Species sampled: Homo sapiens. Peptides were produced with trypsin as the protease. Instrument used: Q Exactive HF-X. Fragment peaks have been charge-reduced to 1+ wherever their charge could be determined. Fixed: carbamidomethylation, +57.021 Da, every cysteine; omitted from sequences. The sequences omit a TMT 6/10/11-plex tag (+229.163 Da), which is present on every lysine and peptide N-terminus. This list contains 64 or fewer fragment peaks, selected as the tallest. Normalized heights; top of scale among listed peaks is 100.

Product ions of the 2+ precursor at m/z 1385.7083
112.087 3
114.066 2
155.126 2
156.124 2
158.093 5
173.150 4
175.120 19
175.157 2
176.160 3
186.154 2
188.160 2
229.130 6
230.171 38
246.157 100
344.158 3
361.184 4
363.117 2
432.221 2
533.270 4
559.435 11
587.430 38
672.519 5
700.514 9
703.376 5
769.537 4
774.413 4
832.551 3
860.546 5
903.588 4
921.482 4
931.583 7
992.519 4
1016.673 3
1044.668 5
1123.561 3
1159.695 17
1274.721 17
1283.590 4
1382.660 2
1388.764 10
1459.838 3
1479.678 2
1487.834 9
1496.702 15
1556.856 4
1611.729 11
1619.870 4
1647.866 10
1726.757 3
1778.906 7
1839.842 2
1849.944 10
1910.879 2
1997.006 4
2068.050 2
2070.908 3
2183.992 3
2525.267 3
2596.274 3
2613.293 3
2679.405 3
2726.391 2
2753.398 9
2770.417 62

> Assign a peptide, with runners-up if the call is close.
KICALDDNVCMAFAGLTADAR, probability 99%

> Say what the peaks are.
112.087: Imm-R-NH3, 158.093: y1-NH3, 175.120: y1, 229.130: y2-NH3, 230.171: intact tag, 246.157: y2, 344.158: y3-NH3, 361.184: y3, 363.117: int(CMA), 432.221: y4, 533.270: y5, 559.435: a1, 587.430: b1, 672.519: a2, 700.514: b2, 703.376: y7, 774.413: y8, 832.551: a3, 860.546: b3, 903.588: a4, 921.482: y9, 931.583: b4, 992.519: y10, 1016.673: a5, 1044.668: b5, 1123.561: y11, 1159.695: b6, 1274.721: b7, 1283.590: y12, 1382.660: y13, 1388.764: b8, 1459.838: a9, 1479.678: y14-NH3, 1487.834: b9, 1496.702: y14, 1611.729: y15, 1619.870: a10, 1647.866: b10, 1726.757: y16, 1778.906: b11, 1839.842: y17, 1849.944: b12, 1910.879: y18, 1997.006: b13, 2068.050: b14, 2070.908: y19, 2183.992: y20, 2525.267: b19, 2770.417: prec

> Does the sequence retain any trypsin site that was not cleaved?
1: after K1.